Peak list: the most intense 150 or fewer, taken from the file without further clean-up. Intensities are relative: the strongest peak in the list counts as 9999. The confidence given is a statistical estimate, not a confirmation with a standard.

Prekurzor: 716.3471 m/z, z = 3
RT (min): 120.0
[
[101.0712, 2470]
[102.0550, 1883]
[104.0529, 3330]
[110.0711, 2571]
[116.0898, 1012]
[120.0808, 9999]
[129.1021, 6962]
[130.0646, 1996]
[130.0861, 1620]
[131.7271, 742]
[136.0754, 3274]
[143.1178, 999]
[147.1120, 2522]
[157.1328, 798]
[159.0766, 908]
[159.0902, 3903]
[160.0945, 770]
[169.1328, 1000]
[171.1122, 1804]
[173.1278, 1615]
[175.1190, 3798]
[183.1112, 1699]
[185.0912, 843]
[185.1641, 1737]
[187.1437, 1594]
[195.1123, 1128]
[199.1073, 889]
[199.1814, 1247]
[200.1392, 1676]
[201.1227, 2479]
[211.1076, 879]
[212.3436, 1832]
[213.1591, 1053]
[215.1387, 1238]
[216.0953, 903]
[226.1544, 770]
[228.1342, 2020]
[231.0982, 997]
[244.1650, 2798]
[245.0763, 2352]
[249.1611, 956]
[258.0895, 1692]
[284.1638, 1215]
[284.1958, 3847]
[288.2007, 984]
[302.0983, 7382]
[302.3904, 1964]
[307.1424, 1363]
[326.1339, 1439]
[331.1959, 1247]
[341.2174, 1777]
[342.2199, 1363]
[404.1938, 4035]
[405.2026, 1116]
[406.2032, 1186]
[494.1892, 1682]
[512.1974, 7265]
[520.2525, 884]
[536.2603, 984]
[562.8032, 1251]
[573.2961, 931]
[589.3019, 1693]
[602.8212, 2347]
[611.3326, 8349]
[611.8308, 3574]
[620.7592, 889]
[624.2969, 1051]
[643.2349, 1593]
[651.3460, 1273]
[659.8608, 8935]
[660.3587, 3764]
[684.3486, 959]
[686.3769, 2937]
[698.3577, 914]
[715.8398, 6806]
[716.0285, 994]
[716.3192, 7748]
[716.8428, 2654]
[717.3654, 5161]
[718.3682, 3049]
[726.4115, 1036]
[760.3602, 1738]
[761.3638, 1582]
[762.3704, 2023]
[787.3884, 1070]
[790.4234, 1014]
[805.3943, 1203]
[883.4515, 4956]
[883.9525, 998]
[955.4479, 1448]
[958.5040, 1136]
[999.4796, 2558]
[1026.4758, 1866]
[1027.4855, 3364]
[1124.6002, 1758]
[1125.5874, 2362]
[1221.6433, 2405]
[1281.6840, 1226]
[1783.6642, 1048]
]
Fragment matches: 101.0712 -> imm(Q) | 102.0550 -> imm(E) | 104.0529 -> imm(M) | 129.1021 -> y1-H2O | 130.0861 -> y1-NH3 | 147.1120 -> y1 | 159.0902 -> imm(W) | 160.0945 -> imm(W) M+1 | 183.1112 -> a2 | 211.1076 -> b2 | 226.1544 -> y2-H2O | 244.1650 -> y2 | 302.0983 -> internal-DEG | 326.1339 -> b3 | 331.1959 -> y3 | 341.2174 -> internal-NLL | 406.2032 -> internal-PPPN | 494.1892 -> b5-H2O | 512.1974 -> b5 | 520.2525 -> internal-PPPNN | 562.8032 -> y10++ | 573.2961 -> y5 | 602.8212 -> y11-NH3++ | 611.3326 -> y11++ | 611.8308 -> y11++ M+1 | 643.2349 -> b6 | 651.3460 -> y12-NH3++ | 659.8608 -> y12++ | 660.3587 -> y12++ M+1 | 686.3769 -> y6 | 1124.6002 -> y10 | 1125.5874 -> y10 M+1 | 1221.6433 -> y11
Proposed sequence: (pyro)-QVDEGMWPPPNNLLNQSPK
Confidence in the match: 99%
Molecular formula: C95H143N25O30S | Calculated mass: 2146.0153 Da | Explained intensity: 42% | Bond coverage: 12 of 18 | Protein: SRC kinase signaling inhibitor 1 (Srcin1, Q9QWI6) | Location: 895-913

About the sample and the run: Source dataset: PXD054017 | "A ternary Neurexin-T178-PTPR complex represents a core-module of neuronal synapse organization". The study covers Mus musculus and Rattus norvegicus. The sample: material: brain membrane fraction; treatment: none (input membranes); method: Q Exactive HF-X, HCD top25. Cleavage enzyme: trypsin. Fragmentation used: HCD.